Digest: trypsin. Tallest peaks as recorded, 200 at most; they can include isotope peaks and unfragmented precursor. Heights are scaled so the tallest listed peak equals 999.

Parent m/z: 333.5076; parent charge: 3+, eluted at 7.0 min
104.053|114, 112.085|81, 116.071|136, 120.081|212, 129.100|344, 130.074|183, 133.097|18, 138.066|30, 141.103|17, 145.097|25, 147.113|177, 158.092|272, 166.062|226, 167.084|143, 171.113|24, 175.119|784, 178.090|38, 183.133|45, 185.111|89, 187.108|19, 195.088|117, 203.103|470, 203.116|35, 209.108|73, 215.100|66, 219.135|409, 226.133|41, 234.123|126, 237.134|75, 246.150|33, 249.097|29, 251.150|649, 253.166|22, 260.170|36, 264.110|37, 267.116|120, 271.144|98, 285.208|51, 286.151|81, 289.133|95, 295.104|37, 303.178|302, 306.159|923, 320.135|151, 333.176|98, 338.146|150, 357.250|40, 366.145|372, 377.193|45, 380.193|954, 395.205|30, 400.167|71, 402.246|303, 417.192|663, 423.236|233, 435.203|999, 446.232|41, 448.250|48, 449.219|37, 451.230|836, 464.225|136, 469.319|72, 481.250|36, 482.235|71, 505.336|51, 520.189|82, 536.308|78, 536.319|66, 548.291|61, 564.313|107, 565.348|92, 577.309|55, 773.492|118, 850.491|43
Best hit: IHEALEMR (99%)
Modifications: none | Intensity explained: 54% | Measured neutral mass: 997.501 Da | Peptide ends: one end was not made by the enzyme | Stretches of unproven order: I1-H2
Peak assignments:
- 104.053: immonium M
- 158.092: y1-17
- 175.119: y1
- 251.150: b2
- 289.133: y2-17
- 306.159: y2
- 320.135: HEA-18 internal
- 338.146: HEA internal
- 380.193: b3
- 417.192: y3-18
- 423.236: a4
- 435.203: y3
- 451.230: b4
- 536.319: a5
- 548.291: y4
- 564.313: b5